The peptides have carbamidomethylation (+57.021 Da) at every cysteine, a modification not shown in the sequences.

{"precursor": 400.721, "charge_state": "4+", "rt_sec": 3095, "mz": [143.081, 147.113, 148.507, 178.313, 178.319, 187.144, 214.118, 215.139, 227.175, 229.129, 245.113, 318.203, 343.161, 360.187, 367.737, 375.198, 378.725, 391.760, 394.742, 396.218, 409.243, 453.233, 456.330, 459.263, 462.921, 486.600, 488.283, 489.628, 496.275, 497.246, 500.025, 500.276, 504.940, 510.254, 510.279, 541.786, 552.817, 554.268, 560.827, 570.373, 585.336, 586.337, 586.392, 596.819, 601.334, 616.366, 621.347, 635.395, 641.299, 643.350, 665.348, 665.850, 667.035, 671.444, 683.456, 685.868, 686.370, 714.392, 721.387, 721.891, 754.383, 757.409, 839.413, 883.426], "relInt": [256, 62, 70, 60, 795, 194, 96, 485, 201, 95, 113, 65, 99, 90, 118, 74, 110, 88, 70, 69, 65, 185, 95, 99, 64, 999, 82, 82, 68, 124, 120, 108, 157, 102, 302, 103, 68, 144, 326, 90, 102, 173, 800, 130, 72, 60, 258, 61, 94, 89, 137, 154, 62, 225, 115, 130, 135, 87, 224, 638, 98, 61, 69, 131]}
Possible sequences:
* AAAEHGSLEVPLHLR (prob. 99%)
Modifications: none; Molecular formula: C70H114N22O21; Intensity explained: 49%; Backbone bonds with an ion: 13 of 14; Measured neutral mass: 1598.855 Da
Matched peaks:
ion	m/z
b2	143.081
b3	214.118
y5(2+)	318.203
b4	343.161
c4	360.187
y6(2+)	367.737
prec-H2O(4+)	396.218
z3	409.243
y12(3+)	462.921
y13(3+)	486.600
c5	497.246
z14(3+)	504.940
y14(3+)	510.279
z10(2+)	552.817
c6	554.268
y10(2+)	560.827
c12(2+)	596.819
z11(2+)	621.347
y5	635.395
c7	641.299
c13(2+)	665.348
c13(2+) iso1	665.850
z12(2+)	685.868
z12(2+) iso1	686.370
z13(2+)	721.387
c14(2+)	721.891
c8	754.383
c9	883.426

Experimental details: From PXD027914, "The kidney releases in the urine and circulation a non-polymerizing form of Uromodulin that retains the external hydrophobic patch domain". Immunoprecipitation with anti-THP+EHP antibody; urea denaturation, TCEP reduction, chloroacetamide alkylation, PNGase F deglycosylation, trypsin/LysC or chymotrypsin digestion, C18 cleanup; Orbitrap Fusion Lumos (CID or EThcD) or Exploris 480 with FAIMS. The enzyme used for digestion was trypsin. Fragmentation technique: EThcD.